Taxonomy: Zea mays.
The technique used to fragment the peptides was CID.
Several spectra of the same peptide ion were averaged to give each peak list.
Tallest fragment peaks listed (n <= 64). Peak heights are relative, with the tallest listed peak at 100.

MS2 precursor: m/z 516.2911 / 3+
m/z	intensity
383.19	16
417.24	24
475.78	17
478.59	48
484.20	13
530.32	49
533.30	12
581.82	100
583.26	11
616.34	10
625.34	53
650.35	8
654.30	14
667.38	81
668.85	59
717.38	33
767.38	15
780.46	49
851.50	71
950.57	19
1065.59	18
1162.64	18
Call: LPSSPDVALHLIER
ID confidence: near certain
Could also be: none
Modified residues: none
Monoisotopic mass: 1545.8515 Da
Share of listed intensity explained: 98%
Bonds covered: 11 of 13
Stretches of unproven order: I12-R14
Peak annotations: int PDVA = 383.19; y3 = 417.24; y8 2+ = 475.78; y13 3+ = 478.59; int PSSPD = 484.20; y4 = 530.32; y9 2+ = 533.30; y10 2+ = 581.82; int PSSPDV = 583.26; y11-H2O 2+ = 616.34; y11 2+ = 625.34; y5-NH3 = 650.35; y5 = 667.38; y12 2+ = 668.85; y13 2+ = 717.38; b8 = 767.38; y6 = 780.46; y7 = 851.50; y8 = 950.57; y9 = 1065.59; y10 = 1162.64